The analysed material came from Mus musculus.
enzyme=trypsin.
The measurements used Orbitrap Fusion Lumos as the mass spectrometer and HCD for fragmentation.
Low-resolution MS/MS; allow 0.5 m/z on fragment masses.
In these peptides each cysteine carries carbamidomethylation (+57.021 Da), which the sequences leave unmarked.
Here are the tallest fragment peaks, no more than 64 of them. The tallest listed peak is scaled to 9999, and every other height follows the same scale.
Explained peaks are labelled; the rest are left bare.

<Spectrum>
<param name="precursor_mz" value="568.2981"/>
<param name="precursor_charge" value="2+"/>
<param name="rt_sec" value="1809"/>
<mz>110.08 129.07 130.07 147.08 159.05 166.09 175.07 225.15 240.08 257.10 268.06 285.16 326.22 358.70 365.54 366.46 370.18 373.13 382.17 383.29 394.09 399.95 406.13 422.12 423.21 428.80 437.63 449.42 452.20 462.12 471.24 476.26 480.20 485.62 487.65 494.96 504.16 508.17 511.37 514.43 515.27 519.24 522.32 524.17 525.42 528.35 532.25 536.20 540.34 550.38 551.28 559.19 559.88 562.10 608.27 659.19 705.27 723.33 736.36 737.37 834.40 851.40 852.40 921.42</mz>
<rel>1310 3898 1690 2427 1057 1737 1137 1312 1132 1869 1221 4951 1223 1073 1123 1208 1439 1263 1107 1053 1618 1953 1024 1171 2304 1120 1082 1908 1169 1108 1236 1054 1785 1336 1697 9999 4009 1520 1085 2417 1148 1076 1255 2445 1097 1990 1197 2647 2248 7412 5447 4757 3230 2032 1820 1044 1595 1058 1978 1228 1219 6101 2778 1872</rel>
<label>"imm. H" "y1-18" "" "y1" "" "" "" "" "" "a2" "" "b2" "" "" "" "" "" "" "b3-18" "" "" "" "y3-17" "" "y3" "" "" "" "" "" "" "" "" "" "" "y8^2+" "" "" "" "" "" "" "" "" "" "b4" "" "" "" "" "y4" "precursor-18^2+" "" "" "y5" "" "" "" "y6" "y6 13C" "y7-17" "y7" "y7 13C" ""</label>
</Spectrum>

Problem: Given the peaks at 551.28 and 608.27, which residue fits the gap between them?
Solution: Observed difference: 56.99. Matching residue: glycine (G). Residue mass: 57.02.

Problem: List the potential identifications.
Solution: FHDKGKFEK (confidence 0.99)